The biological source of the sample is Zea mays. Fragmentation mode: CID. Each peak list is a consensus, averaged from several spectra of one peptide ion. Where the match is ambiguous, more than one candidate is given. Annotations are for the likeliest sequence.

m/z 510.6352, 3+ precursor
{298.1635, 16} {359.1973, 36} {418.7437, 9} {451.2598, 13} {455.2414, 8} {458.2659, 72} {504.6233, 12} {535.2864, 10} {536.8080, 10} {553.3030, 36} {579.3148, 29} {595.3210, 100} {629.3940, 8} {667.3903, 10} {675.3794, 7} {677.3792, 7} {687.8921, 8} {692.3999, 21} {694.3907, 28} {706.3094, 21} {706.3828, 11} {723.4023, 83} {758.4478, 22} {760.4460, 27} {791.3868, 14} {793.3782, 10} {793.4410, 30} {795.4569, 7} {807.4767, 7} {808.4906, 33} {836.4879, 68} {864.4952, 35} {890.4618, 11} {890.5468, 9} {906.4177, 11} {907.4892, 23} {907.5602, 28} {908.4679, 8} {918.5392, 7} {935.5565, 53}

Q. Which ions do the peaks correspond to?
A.
595.3210 y5+
723.4023 b7+
458.2659 y4+
836.4879 b8+
935.5565 b9+
359.1973 y3+
553.3030 b5+
864.4952 y8+
808.4906 a8+
694.3907 y6+
907.5602 a9+
298.1635 y5++
504.6233 precursor-H2O+++
706.3828 b7-NH3+
536.8080 b10++
535.2864 b5-H2O+
418.7437 b8++
807.4767 y7+
918.5392 b9-NH3+

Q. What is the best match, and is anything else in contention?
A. RPAEVLGLVHVSPR (prob. 99%)